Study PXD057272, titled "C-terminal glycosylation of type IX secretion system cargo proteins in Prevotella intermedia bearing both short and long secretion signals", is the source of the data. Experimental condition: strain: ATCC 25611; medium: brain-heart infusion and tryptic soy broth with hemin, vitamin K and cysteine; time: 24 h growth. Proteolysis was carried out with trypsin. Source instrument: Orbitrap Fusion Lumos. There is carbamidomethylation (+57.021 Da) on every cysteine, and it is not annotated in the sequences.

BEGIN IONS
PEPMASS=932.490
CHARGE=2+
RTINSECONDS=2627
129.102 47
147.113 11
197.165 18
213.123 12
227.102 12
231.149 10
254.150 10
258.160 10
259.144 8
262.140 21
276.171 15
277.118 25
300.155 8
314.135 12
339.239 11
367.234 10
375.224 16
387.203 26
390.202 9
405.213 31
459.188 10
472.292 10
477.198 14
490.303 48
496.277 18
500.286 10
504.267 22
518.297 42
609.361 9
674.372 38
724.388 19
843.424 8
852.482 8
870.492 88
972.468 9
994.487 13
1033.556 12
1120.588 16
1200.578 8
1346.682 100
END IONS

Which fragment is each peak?
y1+ +K 147.113 | y2+ +D 262.140 | y3+ +L 375.224 | y4+ +E 504.267 | y6+ +GI 674.372 | y8+ +PV 870.492 | y9+ +Y 1033.556 | y10+ +S 1120.588 | y12+ +PE 1346.682 | b2+ +KF 276.171 | b3+ +E 405.213 | b4+ +I 518.297 | b8+ 994.487 | y1-H2O+ 129.102 | y8-H2O+ 852.482 | b2-H2O+ 258.160 | b2-NH3+ 259.144 | b3-H2O+ 387.203 | b4-H2O+ 500.286 | a4+ 490.303 | internal PE 227.102 | internal PVG 254.150 | internal FE 277.118 | internal GIE 300.155 | internal PES 314.135 | internal PVGI 367.234 | internal FEI 390.202 | internal PESY 477.198 | internal PVGIE 496.277 | internal PVGIEL 609.361

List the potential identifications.
1. KFEIPESYPVGIELDK (0.99)

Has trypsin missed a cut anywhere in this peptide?
The peptide has 1, after K1.

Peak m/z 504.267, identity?
The m/z 504.267 peak is y4+, meaning the last 4 residues (ELDK), charge 1+.